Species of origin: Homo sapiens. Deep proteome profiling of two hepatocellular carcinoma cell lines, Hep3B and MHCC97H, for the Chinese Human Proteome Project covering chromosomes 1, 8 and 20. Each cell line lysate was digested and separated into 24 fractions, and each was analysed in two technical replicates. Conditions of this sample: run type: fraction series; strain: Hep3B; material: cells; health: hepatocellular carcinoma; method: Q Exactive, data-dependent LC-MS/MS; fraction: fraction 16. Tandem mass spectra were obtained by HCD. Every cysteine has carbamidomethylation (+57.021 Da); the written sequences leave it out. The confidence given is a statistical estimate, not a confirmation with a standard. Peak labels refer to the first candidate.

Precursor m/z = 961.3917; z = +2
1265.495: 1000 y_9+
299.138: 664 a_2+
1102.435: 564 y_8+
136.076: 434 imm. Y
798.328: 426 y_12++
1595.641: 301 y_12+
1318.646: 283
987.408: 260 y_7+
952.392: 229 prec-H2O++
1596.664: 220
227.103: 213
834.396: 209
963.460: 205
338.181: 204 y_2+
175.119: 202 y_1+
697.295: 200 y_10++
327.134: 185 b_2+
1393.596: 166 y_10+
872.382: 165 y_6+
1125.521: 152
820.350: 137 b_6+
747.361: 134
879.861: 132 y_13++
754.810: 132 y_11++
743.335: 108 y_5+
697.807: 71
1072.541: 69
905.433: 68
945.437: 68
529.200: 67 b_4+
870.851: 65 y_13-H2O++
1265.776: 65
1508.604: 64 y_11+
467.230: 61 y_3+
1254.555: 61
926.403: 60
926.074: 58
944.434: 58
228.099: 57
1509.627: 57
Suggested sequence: YYSDKYDDEEFEYR [firm, 99%]
Modifications: none | Calculated mass: 1920.7690 Da | Precursor error: -0.1 ppm | Intensity explained: 73% | Neutral mass: 1920.769 Da | Order taken from the database: E10-F11